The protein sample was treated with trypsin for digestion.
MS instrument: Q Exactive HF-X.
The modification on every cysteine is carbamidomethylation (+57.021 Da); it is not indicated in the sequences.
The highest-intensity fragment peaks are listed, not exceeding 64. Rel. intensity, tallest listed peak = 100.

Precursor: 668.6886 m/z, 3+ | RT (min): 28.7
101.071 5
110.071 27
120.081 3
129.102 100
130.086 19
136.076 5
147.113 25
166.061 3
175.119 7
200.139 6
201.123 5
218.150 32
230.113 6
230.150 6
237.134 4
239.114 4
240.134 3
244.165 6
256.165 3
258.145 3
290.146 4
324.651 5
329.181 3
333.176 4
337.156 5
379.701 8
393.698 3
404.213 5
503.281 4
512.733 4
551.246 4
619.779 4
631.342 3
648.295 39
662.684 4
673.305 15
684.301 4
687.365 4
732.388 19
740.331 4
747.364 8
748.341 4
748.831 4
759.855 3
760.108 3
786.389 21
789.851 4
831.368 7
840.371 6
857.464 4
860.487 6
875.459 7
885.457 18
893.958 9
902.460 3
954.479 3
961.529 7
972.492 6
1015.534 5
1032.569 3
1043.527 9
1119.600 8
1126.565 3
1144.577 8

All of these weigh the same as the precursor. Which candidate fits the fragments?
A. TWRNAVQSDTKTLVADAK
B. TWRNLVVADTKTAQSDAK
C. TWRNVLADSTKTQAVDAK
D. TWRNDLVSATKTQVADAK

Answer: D

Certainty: confident
Ions assigned: y1 147.113, y2 218.150, y3 333.176, y4 404.213, y5 503.281, y6 631.342, y7 732.388, y8 860.487, y9 961.529, y10 1032.569, y11 1119.600, b5 673.305, b5^2 337.156, b6 786.389, b6^2 393.698, b7 885.457, b8 972.492, b9 1043.527, b10 1144.577, b12^2 687.365, b16^2 893.958, y1-H2O 129.102, y1-NH3 130.086, y2-H2O 200.139, y2-NH3 201.123, y10-NH3 1015.534, b8-H2O 954.479, b10-H2O 1126.565, a7 857.464, p-H2O^3 662.684, internal TQ 230.113, internal TK 230.150, internal VSA-H2O 240.134, internal VSA 258.145, internal TQV 329.181, immonium Q 101.071
Apparently also in the isolation window: HTTERDFHVDEQTTVKVPMMNR, charge 4, m/z 668.57; its peaks: y1 175.119, b2 239.114, y4 551.246, y5 648.295, b6 740.331, y6 747.364, y7 875.459